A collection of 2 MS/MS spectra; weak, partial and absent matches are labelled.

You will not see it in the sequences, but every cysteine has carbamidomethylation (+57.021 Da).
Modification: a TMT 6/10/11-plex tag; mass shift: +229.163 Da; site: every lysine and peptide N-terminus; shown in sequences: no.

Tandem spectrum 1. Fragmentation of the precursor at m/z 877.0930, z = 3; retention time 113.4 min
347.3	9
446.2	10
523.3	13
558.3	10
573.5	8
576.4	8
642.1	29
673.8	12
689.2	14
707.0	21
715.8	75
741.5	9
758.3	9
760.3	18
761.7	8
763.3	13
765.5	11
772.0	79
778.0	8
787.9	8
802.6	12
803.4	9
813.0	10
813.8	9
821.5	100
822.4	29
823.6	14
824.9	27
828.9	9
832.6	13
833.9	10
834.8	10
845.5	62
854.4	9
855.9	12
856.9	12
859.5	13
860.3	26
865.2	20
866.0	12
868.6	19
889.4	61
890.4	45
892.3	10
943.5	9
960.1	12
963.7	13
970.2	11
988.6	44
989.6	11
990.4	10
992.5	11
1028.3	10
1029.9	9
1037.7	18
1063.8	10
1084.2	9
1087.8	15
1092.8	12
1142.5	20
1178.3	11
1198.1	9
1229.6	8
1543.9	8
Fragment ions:
347.3 y3
446.2 y4
832.6 y7
889.4 y8
988.6 y9
558.3 b3
760.3 b5
1037.7 b7
715.8 b10 2+
772.0 b11 2+
821.5 b12 2+
963.7 b15 2+
1092.8 b17 2+
1142.5 b18 2+
989.6 y9 iso1
Top candidate: EAQMANYNMM(ox)LVVGQEEVATR
Posterior probability: 0.75
Runners-up: EAQMANYNM(ox)MLVVGQEEVATR (confidence 0.20)
Protein match: threonine--tRNA ligase (PAPYR_30, A0ABQ8UUP6); Taxon: Paratrimastix pyriformis

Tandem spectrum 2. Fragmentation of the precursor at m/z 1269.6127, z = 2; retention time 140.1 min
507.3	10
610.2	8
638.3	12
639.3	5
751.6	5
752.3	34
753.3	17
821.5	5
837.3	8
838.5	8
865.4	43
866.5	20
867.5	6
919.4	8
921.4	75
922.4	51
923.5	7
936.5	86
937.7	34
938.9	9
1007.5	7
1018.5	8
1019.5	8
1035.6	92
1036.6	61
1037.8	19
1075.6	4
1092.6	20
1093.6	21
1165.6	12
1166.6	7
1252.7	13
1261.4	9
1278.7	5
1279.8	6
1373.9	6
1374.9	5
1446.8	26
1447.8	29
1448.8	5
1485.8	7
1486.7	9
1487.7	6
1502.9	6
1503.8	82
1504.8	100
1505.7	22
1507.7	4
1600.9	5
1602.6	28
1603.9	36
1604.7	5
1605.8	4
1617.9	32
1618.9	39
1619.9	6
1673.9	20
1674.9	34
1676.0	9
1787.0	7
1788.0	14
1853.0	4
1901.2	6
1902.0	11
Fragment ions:
921.4 y7
1165.6 y9
1278.7 y10
1446.8 y12
1503.8 y13
1602.6 y14
1673.9 y15
1787.0 y16
1901.2 y17
507.3 b2
638.3 b3
752.3 b4
865.4 b5
936.5 b6
1035.6 b7
1092.6 b8
1373.9 b11
1502.9 b12
1617.9 b13
1486.7 y13-NH3
919.4 b6-NH3
1075.6 b8-NH3
1600.9 b13-NH3
610.2 a3
837.3 y15 2+ or a5
1018.5 b7-NH3 or y8-H2O
639.3 b3 iso1
753.3 b4 iso1
866.5 b5 iso1
922.4 y7 iso1
937.7 b6 iso1
1166.6 y9 iso1
1374.9 b11 iso1
1447.8 y12 iso1
1487.7 y13-NH3 iso1
1618.9 b13 iso1
Top candidate: YNMNLAVGPALEDSFYYEGR
Posterior probability: 0.99
Runners-up: none
Calculated mass: 2537.2100 Da; Protein match: threonine--tRNA ligase (PAPYR_30, A0ABQ8UUP6); Taxon: Paratrimastix pyriformis

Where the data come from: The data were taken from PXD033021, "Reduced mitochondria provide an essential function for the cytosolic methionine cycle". The sample derives from Paratrimastix pyriformis. The sample: material: cells; tmt channels: differential centrifugation subcellular fractions (LOPIT). Proteolysis was carried out with trypsin. Tandem mass spectra were obtained on Orbitrap Fusion by means of CID fragmentation. Fragments were measured at unit resolution, so match them within 0.5 m/z.